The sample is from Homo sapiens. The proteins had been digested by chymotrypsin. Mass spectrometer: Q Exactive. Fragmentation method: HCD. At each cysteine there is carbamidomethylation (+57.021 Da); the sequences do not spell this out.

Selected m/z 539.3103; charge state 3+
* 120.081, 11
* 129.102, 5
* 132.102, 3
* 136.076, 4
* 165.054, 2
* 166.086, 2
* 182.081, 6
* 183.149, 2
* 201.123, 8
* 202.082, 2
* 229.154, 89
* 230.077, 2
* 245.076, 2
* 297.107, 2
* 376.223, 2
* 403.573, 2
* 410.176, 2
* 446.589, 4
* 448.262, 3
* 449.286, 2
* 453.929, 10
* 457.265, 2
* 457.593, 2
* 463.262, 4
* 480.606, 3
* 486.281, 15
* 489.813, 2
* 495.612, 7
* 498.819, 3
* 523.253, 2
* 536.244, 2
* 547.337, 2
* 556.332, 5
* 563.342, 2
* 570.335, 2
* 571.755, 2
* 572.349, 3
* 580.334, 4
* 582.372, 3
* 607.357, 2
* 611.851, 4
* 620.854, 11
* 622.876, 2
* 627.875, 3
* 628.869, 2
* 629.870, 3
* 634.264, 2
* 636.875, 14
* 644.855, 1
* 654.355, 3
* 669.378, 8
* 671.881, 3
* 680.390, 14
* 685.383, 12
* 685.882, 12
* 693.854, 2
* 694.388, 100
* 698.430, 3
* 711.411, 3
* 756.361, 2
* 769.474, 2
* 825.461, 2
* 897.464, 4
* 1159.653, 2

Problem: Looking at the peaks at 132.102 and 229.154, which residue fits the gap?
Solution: Spacing 97.052 -> proline (P), residue mass 97.053.

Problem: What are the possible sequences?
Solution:
- DLGRKKAKVDEFPL - firm

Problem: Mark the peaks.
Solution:
  132.102 y1
  229.154 y2
  376.223 y3
  570.335 b5
  698.430 b6
  769.474 b7
  449.286 b8^2+
  498.819 b9^2+
  556.332 b10^2+
  620.854 b11^2+
  694.388 b12^2+
  489.813 b9-H2O^2+
  611.851 b11-H2O^2+
  685.383 b12-H2O^2+
  201.123 a2
  245.076 int. DE
  120.081 immonium F
  685.882 b12-H2O^2+ M+1

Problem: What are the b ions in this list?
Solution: b5, b6, b7, b8, b9, b10, b11 and b12.

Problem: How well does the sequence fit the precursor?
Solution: The expected m/z is 539.3104, making the error -0.2 ppm.

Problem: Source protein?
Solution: Ribosomal protein uL16-like (RPL10L, Q96L21), residues 35 to 48 (other genes whose proteins hold it: 1).